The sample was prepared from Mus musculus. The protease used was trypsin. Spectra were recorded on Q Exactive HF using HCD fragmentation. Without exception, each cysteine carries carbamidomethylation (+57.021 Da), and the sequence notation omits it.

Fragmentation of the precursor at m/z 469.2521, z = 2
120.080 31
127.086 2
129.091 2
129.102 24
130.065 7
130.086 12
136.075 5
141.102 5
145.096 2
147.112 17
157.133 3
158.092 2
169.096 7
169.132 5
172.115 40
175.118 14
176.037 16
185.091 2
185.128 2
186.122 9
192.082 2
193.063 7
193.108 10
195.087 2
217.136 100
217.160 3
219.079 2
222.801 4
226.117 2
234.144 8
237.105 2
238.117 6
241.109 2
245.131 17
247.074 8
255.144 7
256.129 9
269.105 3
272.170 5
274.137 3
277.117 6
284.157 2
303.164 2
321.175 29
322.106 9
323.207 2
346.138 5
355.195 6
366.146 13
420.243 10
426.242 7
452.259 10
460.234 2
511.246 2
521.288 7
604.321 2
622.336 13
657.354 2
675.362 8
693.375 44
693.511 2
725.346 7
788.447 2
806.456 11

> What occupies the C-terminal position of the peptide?
Lysine [K].

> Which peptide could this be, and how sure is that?
MLATTVSSK
Chance of being right: 0.99
Next best: none

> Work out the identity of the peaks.
129.102 -> y1-18 | 130.086 -> y1-17 | 147.112 -> y1 | 157.133 -> internal LA-28 | 185.128 -> internal LA | 217.136 -> a2 | 234.144 -> y2 | 245.131 -> b2 | 256.129 -> internal ATT-18 | 274.137 -> internal ATT | 303.164 -> y3-18 | 321.175 -> y3 | 420.243 -> y4 | 521.288 -> y5 | 604.321 -> y6-18 | 622.336 -> y6 | 675.362 -> y7-18 | 693.375 -> y7 | 788.447 -> y8-18 | 806.456 -> y8